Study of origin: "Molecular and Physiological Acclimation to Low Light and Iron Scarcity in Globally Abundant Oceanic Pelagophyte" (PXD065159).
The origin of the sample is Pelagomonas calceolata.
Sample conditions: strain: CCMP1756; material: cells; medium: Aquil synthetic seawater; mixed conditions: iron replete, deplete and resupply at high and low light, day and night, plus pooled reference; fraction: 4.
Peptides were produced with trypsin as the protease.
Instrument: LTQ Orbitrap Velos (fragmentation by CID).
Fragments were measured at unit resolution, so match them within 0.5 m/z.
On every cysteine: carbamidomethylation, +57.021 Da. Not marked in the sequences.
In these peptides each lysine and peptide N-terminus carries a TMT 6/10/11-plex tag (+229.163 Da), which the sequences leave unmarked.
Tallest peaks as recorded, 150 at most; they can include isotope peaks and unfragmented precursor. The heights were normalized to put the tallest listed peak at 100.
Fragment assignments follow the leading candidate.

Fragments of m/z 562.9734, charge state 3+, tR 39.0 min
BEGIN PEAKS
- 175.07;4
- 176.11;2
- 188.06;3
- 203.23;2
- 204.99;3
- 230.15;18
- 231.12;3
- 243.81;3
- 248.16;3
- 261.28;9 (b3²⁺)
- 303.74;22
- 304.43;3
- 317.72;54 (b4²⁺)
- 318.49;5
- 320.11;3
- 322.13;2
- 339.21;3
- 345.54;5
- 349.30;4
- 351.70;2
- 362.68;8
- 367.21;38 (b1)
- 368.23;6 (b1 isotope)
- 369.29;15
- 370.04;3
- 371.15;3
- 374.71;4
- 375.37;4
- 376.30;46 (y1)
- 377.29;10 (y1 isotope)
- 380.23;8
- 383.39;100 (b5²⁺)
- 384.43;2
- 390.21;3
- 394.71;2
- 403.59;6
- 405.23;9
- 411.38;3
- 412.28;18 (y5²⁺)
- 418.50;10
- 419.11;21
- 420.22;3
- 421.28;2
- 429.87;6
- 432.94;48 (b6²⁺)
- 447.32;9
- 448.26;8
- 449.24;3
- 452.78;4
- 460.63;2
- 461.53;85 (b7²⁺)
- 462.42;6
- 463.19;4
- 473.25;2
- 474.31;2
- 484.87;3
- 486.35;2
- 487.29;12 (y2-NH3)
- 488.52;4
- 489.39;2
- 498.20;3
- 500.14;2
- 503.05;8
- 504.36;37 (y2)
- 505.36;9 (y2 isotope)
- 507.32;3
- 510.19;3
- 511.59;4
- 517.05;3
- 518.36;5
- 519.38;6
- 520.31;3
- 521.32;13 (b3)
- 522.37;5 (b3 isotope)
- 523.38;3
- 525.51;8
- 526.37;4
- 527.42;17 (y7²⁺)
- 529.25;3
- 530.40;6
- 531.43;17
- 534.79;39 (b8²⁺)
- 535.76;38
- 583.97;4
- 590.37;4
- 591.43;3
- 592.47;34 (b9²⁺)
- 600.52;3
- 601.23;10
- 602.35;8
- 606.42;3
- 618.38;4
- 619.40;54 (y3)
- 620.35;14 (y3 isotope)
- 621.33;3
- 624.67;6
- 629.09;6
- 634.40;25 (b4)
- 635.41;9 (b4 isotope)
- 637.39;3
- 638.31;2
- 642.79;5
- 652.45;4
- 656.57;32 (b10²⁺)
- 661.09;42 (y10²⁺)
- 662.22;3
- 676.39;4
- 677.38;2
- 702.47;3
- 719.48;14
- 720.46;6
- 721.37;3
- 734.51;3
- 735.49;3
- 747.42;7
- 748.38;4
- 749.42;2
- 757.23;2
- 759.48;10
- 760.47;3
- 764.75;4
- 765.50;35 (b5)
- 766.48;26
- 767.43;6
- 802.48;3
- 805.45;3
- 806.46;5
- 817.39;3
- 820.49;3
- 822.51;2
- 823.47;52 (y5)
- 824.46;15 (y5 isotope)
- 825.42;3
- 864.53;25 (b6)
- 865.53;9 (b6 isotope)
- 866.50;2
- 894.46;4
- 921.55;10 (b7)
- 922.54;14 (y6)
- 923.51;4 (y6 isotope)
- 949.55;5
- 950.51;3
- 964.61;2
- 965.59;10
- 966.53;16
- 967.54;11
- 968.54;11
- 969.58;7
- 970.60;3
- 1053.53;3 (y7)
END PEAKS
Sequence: HPGIMVGM[+15.9949]DQK (very high)
Formula: C67[13C]8H125N17[15N]2O20S2
Mass error: -0.9 ppm
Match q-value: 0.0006
Protein match: Actin (PECAL_3P16930, A0A8J2X2J8)
Organism: Pelagomonas calceolata
Measured neutral mass: 1685.898 Da
Order not fixed by the main ion series: P2-G3